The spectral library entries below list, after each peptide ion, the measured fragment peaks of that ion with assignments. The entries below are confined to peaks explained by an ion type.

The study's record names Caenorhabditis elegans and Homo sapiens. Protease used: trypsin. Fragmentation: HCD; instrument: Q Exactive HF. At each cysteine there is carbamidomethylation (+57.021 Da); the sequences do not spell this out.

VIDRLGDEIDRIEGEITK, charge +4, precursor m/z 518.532
147.113 78 "y1"; 185.165 83 "a2"; 213.160 19 "b2"; 230.149 24 "y2-H2O";
248.160 70 "y2"; 361.246 11 "y3"; 473.274 10 "y8++"; 530.784 13 "y9++";
581.981 32 "y15+++"; 620.323 100 "y16+++"; 651.847 16 "y11++"; 658.016 85 "y17+++";
737.871 12 "y13++"
P(correct): 99%

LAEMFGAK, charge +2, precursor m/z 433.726
84.045 2 "imm. E-H2O"; 84.081 8 "imm. K-NH3"; 86.097 100 "imm. L/I"; 102.055 3 "imm. E";
104.053 2 "imm. M"; 120.081 16 "imm. F"; 129.102 14 "y1-H2O"; 130.086 8 "y1-NH3";
147.113 20 "y1"; 157.134 37 "a2"; 173.092 2 "AE-CO internal"; 185.129 17 "b2";
200.140 3 "y2-H2O"; 201.087 5 "AE internal"; 201.124 3 "y2-NH3"; 205.098 3 "FG internal";
218.150 8 "y2"; 233.096 3 "EM-CO internal"; 261.093 4 "EM internal"; 275.171 19 "y3";
276.135 1 "FGA internal"; 314.174 1 "b3"; 332.127 4 "AEM internal"; 336.137 4 "MFG internal";
407.177 1 "MFGA internal"; 422.241 16 "y4"; 553.281 10 "y5"; 664.314 4 "y6-H2O";
682.322 13 "y6"; 753.361 15 "y7"
P(correct): 99%

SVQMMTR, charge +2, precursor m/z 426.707
72.082 31 "imm. V"; 74.061 7 "imm. T"; 84.045 10 "imm. Q-NH3"; 101.071 21 "imm. Q";
104.053 7 "imm. M"; 112.087 9 "imm. R-NH3"; 158.092 11 "y1-NH3"; 159.113 100 "a2";
169.097 7 "b2-H2O"; 175.119 87 "y1"; 187.108 20 "b2"; 259.140 9 "y2-NH3";
276.165 8 "y2"; 324.651 16 "y5-H2O++"; 407.207 16 "y3"; 538.248 16 "y4";
649.277 9 "y5-NH3"; 666.306 29 "y5"
P(correct): 99%

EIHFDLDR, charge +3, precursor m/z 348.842
84.045 18 "imm. E-H2O"; 86.097 100 "imm. L/I"; 88.040 8 "imm. D"; 102.055 7 "a1";
110.072 62 "imm. H"; 112.087 7 "imm. R-NH3"; 120.081 41 "imm. F"; 158.092 11 "y1-NH3";
175.119 71 "y1"; 215.139 3 "a2"; 223.157 6 "IH-CO internal"; 251.151 11 "IH internal";
257.139 5 "HF-CO internal"; 272.135 2 "y2-H2O"; 273.119 10 "y2-NH3"; 285.136 5 "HF internal";
290.146 79 "y2"; 362.182 55 "b3-H2O"; 380.192 6 "b3"; 392.690 6 "y6-H2O++";
400.163 9 "HFD internal"; 401.696 8 "y6++"; 403.230 15 "y3"; 509.251 8 "b4-H2O";
518.258 5 "y4"; 624.279 23 "b5-H2O"; 665.328 6 "y5"
P(correct): 99%

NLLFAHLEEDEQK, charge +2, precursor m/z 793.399
110.072 31 "imm. H"; 120.081 18 "imm. F"; 129.103 36 "y1-H2O"; 130.087 22 "y1-NH3";
147.113 35 "y1"; 200.140 100 "a2"; 209.104 9 "AH internal"; 228.134 82 "b2";
251.150 11 "HL internal"; 257.160 10 "y2-H2O"; 258.145 24 "y2-NH3"; 275.171 11 "y2";
313.223 8 "a3"; 341.219 48 "b3"; 356.172 10 "FAH internal"; 386.204 10 "y3-H2O";
469.260 8 "LFAH internal"; 514.236 16 "y8++"; 519.242 10 "y4"; 623.295 8 "y10++";
648.288 11 "y5"; 679.835 11 "y11++"; 777.329 16 "y6"; 890.410 24 "y7";
1027.473 26 "y8"; 1098.508 26 "y9"; 1245.579 27 "y10"; 1358.660 14 "y11"
P(correct): 99%

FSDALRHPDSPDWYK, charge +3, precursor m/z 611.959
129.102 71 "y1-H2O"; 130.086 63 "y1-NH3"; 136.076 100 "imm. Y"; 147.113 91 "y1";
159.092 77 "imm. W"; 185.092 18 "SP internal"; 207.113 80 "a2"; 213.087 40 "PD internal";
235.107 22 "b2"; 300.119 32 "PDS internal"; 310.176 57 "y2"; 350.137 17 "b3";
399.166 15 "PDW internal"; 496.257 40 "y3"; 504.225 19 "y8++"; 512.199 16 "PDSPD internal";
520.253 25 "b9++"; 563.768 17 "b10++"; 669.808 68 "b12++"; 690.358 57 "b6";
708.335 27 "y5"; 742.868 27 "y12++"; 795.366 34 "y6"; 799.423 23 "a7";
800.385 32 "y13++"; 827.421 51 "b7"; 843.899 52 "y14++"; 910.394 20 "y7";
1007.451 17 "y8"; 1338.615 13 "b12"
P(correct): 99%